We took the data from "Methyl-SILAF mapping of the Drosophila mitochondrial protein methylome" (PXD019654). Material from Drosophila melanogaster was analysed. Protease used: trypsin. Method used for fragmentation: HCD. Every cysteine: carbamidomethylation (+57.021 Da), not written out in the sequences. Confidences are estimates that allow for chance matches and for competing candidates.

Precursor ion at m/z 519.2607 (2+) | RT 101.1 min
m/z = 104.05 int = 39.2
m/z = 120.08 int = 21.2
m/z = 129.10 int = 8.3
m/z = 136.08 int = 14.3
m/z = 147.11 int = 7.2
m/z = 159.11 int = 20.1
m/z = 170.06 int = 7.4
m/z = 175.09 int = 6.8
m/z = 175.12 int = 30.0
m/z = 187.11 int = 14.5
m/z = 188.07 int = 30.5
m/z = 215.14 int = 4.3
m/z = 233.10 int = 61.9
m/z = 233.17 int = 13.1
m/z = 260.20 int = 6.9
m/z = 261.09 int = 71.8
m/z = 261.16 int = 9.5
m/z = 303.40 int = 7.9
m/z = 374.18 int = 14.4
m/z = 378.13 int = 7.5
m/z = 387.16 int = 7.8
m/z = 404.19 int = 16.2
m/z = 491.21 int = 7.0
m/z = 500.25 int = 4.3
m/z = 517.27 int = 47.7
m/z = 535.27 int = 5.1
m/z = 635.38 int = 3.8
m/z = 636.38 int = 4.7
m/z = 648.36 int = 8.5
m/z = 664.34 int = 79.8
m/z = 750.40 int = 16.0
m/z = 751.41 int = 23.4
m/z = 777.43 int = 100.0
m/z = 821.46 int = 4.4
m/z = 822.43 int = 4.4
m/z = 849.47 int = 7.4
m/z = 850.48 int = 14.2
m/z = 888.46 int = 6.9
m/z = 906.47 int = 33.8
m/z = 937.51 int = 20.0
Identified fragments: 104.05 (imm(M)), 120.08 (imm(F)), 175.12 (y1), 233.10 (a2), 233.17 (LF-CO internal), 261.09 (b2), 261.16 (LF internal), 374.18 (b3), 387.16 (y3-NH3), 404.19 (y3), 500.25 (y4-NH3), 517.27 (y4), 664.34 (y5), 777.43 (y6), 888.46 (y7-H2O), 906.47 (y7)
Assignment: MELFLNDR, high
Formula: C45H72N12O14S
Precursor error: +5.5 ppm
Intensity explained: 69%
From protein: GTP:AMP phosphotransferase, mitochondrial (Ak3, Q9VGU6)
Location: 206-213
Taxon: Drosophila melanogaster
Precursor neutral mass: 1036.507 Da
Order taken from the database: N6-D7